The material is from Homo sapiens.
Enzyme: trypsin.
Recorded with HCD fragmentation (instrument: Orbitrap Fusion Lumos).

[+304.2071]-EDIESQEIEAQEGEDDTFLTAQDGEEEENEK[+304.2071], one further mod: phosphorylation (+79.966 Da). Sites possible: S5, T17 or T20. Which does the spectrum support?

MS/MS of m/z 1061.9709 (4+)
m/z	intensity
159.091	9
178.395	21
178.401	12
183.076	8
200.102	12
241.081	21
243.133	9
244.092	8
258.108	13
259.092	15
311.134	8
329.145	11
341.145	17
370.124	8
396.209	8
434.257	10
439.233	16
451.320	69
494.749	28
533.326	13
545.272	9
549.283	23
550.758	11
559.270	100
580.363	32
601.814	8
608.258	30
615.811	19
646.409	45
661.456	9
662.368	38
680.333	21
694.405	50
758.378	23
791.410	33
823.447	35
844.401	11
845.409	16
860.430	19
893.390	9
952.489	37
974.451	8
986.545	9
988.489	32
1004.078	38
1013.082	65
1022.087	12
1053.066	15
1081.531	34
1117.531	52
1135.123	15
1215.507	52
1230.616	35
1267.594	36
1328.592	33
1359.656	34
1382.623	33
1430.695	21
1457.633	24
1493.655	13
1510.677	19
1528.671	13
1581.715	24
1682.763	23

Site assignment: S5 ([+304.2071]-EDIES[+79.9663]QEIEAQEGEDDTFLTAQDGEEEENEK[+304.2071]). With the modification on S5 there is a fit to b7 at 1215.507, b8 at 1328.592 and b9 at 1457.633; with it on T17 there is not. b7 at 1215.507, b8 at 1328.592 and b9 at 1457.633 can be matched with the modification on S5, but not with it on T20.

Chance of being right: 99%
Annotated peaks: 451.320 (y1); 580.363 (y2); 694.405 (y3); 823.447 (y4); 952.489 (y5); 1081.531 (y6); 1267.594 (y8); 1382.623 (y9); 1510.677 (y10); 1581.715 (y11); 1682.763 (y12); 434.257 (b1); 549.283 (b2); 662.368 (b3); 791.410 (b4); 1215.507 (b7); 1328.592 (b8); 1457.633 (b9); 1528.671 (b10); 1493.655 (y10-17); 860.430 (b5-98); 988.489 (b6-98); 1117.531 (b7-98); 1230.616 (b8-98); 1359.656 (b9-98); 1430.695 (b10-98); 200.102 (AQ internal); 241.081 (EE-18 internal); 243.133 (IE internal); 244.092 (QD internal); 258.108 (QE internal); 259.092 (EE internal); 311.134 (EAQ-18 internal); 329.145 (EAQ internal)